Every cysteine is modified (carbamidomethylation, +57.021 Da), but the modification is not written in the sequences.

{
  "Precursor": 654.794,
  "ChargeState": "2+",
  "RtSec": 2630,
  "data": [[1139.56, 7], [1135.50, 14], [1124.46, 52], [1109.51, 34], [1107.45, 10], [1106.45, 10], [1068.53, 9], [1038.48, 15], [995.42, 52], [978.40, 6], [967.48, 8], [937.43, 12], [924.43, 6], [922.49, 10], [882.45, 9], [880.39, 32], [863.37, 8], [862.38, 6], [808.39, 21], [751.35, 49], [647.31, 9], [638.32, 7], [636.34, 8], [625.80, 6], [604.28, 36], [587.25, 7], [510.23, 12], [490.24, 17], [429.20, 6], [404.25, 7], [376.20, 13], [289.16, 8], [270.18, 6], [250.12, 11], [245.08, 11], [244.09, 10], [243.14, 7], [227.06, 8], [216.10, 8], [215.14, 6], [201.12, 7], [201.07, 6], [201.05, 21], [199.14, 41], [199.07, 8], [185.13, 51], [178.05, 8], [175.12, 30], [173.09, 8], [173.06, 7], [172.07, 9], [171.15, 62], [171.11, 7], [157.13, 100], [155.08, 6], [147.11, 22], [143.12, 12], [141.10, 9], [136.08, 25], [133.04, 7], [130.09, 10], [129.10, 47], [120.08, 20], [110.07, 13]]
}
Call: ALEDEFNNSNR
P(correct): 99%
PTMs: none | Chemical formula: C53H81N17O22 | Monoisotopic mass: 1307.5742 Da | Backbone bonds with an ion: 9 of 10 | Protein match: Galactose mutarotase (GEV33_001956, A0A8J6LPR6) | Protein positions: 305-315 | Organism: Tenebrio molitor | Neutral mass: 1307.573 Da | Order not fixed by the main ion series: A1-L2
Fragment ions: 120.08: Imm-F | 157.13: a(2) | 175.12: y(1) | 185.13: b(2) | 215.14: internal LE-28 | 227.06: internal ED-18 | 243.14: internal LE | 245.08: internal ED | 289.16: y(2) | 376.20: y(3) | 429.20: b(4) | 490.24: y(4) | 587.25: y(5)-17 | 604.28: y(5) | 751.35: y(6) | 862.38: y(7)-18 | 863.37: y(7)-17 | 880.39: y(7) | 995.42: y(8) | 1106.45: y(9)-18 | 1107.45: y(9)-18 isotope | 1124.46: y(9)

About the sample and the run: The sample was obtained from Tenebrio molitor. The study profiles the proteomes of adult yellow mealworm gonads to follow reproductive ageing. Ovaries and testes were taken from one eclosion cohort at 1, 20 and 50 days after eclosion: newly emerged adults, peak oviposition and post-peak. Conditions of this sample: material: ovary; time: 1 days post-eclosion. Proteins were cut into peptides with trypsin. Mass spectrometer: Q Exactive HF. Fragmentation method: HCD.